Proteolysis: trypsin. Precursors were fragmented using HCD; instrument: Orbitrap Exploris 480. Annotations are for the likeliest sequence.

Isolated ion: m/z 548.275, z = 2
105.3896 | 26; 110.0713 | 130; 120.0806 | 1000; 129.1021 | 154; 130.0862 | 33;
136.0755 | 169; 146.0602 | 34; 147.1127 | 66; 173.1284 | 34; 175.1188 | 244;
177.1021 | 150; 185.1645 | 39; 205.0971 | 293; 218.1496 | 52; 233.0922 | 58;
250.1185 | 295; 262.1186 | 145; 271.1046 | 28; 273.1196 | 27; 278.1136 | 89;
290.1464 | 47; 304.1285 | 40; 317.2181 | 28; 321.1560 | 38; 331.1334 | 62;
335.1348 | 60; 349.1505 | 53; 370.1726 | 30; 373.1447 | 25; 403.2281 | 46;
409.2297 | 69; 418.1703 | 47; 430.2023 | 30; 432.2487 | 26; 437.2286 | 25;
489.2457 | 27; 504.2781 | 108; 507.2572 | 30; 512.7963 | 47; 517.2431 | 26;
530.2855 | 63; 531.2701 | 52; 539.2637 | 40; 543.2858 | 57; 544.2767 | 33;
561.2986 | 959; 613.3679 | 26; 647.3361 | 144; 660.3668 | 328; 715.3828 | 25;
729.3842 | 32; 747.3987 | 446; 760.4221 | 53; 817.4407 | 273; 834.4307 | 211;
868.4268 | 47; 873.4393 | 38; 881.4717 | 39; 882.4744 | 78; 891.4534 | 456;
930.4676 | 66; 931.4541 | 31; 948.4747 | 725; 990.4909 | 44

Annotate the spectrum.
m/z 120.0806: immonium F
m/z 561.2986: y(5)
m/z 948.4747: y(10)
m/z 891.4534: y(9)
m/z 747.3987: y(7)
m/z 660.3668: y(6)
m/z 205.0971: b(2)
m/z 175.1188: y(1)
m/z 834.4307: y(8)
m/z 177.1021: a(2)
m/z 262.1186: b(3)
m/z 504.2781: y(4)
m/z 930.4676: y(10)-H2O
m/z 543.2858: y(5)-H2O
m/z 349.1505: b(4)
m/z 290.1464: y(2)
m/z 418.1703: b(5)-H2O
m/z 403.2281: y(3)
m/z 539.2637: parent-H2O^2
m/z 321.1560: a(4)
m/z 873.4393: y(9)-H2O
m/z 544.2767: y(5)-NH3
m/z 729.3842: y(7)-H2O
m/z 931.4541: y(10)-NH3
m/z 273.1196: y(2)-NH3
m/z 517.2431: b(6)-H2O
m/z 437.2286: y(9)-H2O^2

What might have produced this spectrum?
FGGSSVGTIDR
Conf.: very strong, 99%
Probably mixed in: NYGLSQDVAK, charge 2, m/z 547.78; its peaks: y(1) 147.1127, y(2) 218.1496, b(2) 278.1136, y(3) 317.2181, b(3) 335.1348, y(6) 647.3361, y(7) 760.4221, y(8) 817.4407